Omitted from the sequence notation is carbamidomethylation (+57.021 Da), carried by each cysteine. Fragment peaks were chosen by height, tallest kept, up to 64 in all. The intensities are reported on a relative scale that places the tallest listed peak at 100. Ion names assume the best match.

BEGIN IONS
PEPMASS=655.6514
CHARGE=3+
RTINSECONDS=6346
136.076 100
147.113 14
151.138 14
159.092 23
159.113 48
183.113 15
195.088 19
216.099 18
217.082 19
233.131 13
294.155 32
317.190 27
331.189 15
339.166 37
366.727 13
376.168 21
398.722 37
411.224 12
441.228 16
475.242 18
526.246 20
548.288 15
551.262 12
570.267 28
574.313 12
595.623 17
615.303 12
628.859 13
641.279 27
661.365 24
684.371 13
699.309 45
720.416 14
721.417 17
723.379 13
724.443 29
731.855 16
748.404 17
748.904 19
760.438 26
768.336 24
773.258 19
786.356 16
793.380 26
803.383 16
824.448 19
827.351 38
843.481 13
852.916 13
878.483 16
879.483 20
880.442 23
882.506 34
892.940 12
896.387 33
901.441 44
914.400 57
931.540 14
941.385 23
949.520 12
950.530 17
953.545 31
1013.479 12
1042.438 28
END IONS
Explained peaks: y1 (151.138), y3 (411.224), y4 (526.246), y5 (641.279), y6 (827.351), y7 (941.385), y8 (1042.438), y12(2+) (731.855), y14(2+) (852.916), y15(2+) (901.441), y15-NH3(2+) (892.940), a2 (233.131), Y immonium (136.076), W immonium (159.092)
Top hit: YPIEHGIITNWDDMEK(+4) (0.99)
Modified residues: a SILAC label on K16
Molecular formula: C88H125[2H]4N21O28S
Matched intensity: 26%
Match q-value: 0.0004
Measured neutral mass: 1963.932 Da
Stretches of unproven order: I3-E4, H5-I8, M14-E15

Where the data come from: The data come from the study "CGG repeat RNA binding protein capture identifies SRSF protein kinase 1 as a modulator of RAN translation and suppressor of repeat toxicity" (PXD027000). The sample analysed here came from Homo sapiens. Sample conditions: strain: HEK293T; material: cells; extract: FLAG pull-down of PP7-tagged RNA. The enzyme used for digestion was trypsin. The measurements used Orbitrap Fusion as the mass spectrometer and HCD for fragmentation.